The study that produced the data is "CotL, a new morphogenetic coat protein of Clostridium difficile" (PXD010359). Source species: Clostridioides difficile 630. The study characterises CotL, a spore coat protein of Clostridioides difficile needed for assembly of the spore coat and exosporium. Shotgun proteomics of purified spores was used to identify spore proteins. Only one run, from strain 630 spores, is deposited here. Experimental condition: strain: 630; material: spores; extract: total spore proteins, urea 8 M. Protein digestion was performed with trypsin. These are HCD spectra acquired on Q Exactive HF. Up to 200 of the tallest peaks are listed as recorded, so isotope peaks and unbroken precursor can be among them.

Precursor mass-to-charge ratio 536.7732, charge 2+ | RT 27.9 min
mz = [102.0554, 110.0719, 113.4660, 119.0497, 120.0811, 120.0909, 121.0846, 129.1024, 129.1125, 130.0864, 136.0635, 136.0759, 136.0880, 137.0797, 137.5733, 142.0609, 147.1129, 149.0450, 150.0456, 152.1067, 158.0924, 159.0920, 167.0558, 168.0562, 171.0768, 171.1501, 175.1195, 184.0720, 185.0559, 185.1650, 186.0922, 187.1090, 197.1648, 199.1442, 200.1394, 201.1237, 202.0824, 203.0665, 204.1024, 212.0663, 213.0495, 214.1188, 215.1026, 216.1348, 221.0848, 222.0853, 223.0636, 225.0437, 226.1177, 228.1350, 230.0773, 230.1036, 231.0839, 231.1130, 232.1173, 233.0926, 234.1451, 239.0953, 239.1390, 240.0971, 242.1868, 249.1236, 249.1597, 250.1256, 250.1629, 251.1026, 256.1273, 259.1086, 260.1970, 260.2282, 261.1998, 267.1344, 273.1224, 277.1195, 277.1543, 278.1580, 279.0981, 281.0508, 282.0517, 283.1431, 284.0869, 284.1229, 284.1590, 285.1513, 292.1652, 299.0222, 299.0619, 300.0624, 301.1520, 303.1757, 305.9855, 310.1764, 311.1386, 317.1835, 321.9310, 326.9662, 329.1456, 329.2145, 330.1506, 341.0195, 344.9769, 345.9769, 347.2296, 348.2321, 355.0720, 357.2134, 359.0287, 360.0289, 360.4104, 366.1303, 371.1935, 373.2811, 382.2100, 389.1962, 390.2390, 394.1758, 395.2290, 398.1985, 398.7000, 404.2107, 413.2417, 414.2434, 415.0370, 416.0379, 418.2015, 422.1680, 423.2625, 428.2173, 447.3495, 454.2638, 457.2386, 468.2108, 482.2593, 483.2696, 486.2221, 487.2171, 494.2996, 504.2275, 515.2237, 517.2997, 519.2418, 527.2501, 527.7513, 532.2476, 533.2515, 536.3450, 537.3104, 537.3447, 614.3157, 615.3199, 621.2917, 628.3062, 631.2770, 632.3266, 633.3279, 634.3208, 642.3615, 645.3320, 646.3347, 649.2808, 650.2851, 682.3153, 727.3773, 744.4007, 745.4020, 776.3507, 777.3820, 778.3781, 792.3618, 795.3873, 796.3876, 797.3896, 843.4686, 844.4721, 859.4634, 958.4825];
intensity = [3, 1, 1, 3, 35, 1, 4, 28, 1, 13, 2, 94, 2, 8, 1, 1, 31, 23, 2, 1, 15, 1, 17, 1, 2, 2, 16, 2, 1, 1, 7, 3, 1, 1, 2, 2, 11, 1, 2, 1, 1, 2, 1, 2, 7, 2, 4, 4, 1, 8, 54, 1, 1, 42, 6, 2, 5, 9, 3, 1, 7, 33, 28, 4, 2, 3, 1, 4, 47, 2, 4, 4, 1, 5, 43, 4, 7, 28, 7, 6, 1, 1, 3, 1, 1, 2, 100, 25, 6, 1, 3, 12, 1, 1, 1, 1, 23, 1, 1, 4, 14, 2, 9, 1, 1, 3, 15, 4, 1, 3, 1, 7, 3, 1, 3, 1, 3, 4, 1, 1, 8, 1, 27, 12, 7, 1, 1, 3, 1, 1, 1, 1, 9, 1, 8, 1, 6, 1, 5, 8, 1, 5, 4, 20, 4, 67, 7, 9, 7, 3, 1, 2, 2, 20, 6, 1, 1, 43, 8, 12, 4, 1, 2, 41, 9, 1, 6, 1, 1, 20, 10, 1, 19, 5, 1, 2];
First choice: [Carbamidomethyl]-GDVVINGADR, 0.60; alternatively GD[Carbamidomethyl]VVINGADR, 0.05
Matched peaks (best match): y1 = 175.1195 | y4 = 418.2015 | y5 = 532.2476 | y6 = 645.3320 | y7 = 744.4007 | y8 = 843.4686 | b2 = 230.0773 | b3 = 329.1456 | b4 = 428.2173 | y1-NH3 = 158.0924 | y2-NH3 = 273.1224 | y5-NH3 = 515.2237 | y6-NH3 = 628.3062 | y7-NH3 = 727.3773 | b2-H2O = 212.0663 | b3-H2O = 311.1386 | a2 = 202.0824 | a3 = 301.1520 | imm R = 129.1125 | b3 13C = 330.1506 | y5 13C = 533.2515 | y6 13C = 646.3347 | y7 13C = 745.4020 | y8 13C = 844.4721